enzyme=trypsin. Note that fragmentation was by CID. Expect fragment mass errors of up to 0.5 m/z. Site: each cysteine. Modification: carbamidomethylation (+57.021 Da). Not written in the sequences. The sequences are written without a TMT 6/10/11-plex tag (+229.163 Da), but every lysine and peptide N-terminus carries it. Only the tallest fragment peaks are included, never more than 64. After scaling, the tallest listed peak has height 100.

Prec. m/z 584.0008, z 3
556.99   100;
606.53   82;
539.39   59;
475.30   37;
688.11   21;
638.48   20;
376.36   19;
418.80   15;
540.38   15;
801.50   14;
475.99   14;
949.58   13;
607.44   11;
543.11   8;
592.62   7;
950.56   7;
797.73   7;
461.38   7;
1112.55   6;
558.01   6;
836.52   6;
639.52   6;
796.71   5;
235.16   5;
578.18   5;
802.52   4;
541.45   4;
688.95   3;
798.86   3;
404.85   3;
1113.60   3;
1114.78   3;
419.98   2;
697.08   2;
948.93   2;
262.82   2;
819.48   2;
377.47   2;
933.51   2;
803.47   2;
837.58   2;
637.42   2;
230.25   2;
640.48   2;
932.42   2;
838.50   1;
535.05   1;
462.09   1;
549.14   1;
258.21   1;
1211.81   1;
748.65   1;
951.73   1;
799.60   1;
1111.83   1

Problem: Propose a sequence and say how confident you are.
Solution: {"RESYAIYVYK": "99%"}

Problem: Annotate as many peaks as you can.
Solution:
b7^2 556.99
b8^2 606.53
y2 539.39
b6^2 475.30
b9^2 688.11
y3 638.48
y1 376.36
b5^2 418.80
y2 iso1 540.38
y4 801.50
b6 949.58
b6 iso1 950.56
b7 1112.55
b5 836.52
y3 iso1 639.52
parent-H2O^3 578.18
y4 iso1 802.52
b7 iso1 1113.60
b5-NH3 819.48
y1 iso1 377.47
b5 iso1 837.58